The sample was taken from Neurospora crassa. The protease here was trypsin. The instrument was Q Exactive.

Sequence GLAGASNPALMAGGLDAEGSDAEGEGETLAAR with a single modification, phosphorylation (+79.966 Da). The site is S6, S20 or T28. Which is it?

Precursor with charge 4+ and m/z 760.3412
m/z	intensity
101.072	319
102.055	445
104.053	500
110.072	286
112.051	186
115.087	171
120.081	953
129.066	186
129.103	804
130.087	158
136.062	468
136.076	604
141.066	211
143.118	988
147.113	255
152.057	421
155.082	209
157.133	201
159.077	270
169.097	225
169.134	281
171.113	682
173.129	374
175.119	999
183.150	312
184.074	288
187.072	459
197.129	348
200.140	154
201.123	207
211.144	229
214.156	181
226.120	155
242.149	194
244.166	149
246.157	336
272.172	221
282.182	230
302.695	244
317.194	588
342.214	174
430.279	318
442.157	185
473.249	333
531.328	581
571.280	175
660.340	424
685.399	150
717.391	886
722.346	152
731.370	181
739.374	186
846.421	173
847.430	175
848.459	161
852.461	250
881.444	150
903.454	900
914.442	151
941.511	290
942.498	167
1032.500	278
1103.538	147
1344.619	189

A modification at S20 accounts for y5 at 531.328, y7 at 717.391 and y9 at 903.454, whereas one at T28 does not. S20 fits b7 at 571.280, b9 at 739.374 and b10 at 852.461; the alternative, S6, fails to. The modified site is S20, giving GLAGASNPALMAGGLDAEGS[Phospho]DAEGEGETLAAR.

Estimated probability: 99%
Ions assigned: 175.119: y1, 143.118: a2, 903.454: y9, 717.391: y7, 171.113: b2, 317.194: y3, 531.328: y5, 104.053: M immonium, 187.072: int DA, 102.055: E immonium, 246.157: y2, 101.072: int AG-CO, 430.279: y4, 1032.500: y10, 159.077: int AS, 852.461: b10, 282.182: int PAL, 169.097: int PA, 141.066: int AS-H2O, 242.149: b3, 1344.619: y14-H3PO4, 739.374: b9, 129.066: int AG, 214.156: a3, 571.280: b7, 722.346: b9-NH3, 1103.538: y11